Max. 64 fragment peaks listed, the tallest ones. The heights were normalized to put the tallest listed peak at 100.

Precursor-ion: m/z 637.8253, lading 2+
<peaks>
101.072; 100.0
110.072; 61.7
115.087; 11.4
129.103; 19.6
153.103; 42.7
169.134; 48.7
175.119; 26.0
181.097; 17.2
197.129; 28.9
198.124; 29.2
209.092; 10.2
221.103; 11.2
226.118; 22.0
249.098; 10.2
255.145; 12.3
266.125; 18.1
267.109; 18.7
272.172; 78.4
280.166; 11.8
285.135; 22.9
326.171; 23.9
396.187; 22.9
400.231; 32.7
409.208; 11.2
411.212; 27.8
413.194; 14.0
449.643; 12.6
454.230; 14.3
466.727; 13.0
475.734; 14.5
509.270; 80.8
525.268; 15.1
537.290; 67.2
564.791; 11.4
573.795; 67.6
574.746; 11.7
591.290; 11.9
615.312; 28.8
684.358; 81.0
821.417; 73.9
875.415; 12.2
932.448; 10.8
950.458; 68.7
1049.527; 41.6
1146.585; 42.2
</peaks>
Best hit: [Carbamidomethyl]-APVEHFHQPR 0.90
Calculated monoisotopic mass: 1273.6316 Da | Mass error: +3.5 ppm | Matched intensity: 79% | Bonds covered: 9 of 9 | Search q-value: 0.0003 | Source protein: Alpha-2-macroglobulin (A2M, F6RI47) | Residues: 1194-1203 | Taxon: Equus caballus | Residues whose order the peaks leave open: none
Marked peaks: a(1) (101.072) | immonium H (110.072) | internal-PV-CO (169.134) | y(1) (175.119) | internal-PV (197.129) | a(2) (198.124) | b(2) (226.118) | internal-EH-H2O (249.098) | y(2)-NH3 (255.145) | internal-HQ (266.125) | internal-EH (267.109) | y(2) (272.172) | internal-HF (285.135) | internal-PVE (326.171) | y(3) (400.231) | y(6) 2+ (411.212) | internal-FHQ (413.194) | b(4) (454.230) | y(7)-H2O 2+ (466.727) | y(7) 2+ (475.734) | y(8) 2+ (525.268) | y(4) (537.290) | y(9)-H2O 2+ (564.791) | y(9) 2+ (573.795) | b(5) (591.290) | y(5) (684.358) | y(6) (821.417) | b(7) (875.415) | y(7)-H2O (932.448) | y(7) (950.458) | y(8) (1049.527) | y(9) (1146.585)

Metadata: Biological source: Equus caballus. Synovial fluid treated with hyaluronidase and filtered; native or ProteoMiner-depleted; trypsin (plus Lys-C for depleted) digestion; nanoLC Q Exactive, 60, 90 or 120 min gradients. Conditions of this sample: material: synovial fluid; extract: native (no depletion). Digestion protease: trypsin. These spectra were measured on Q Exactive.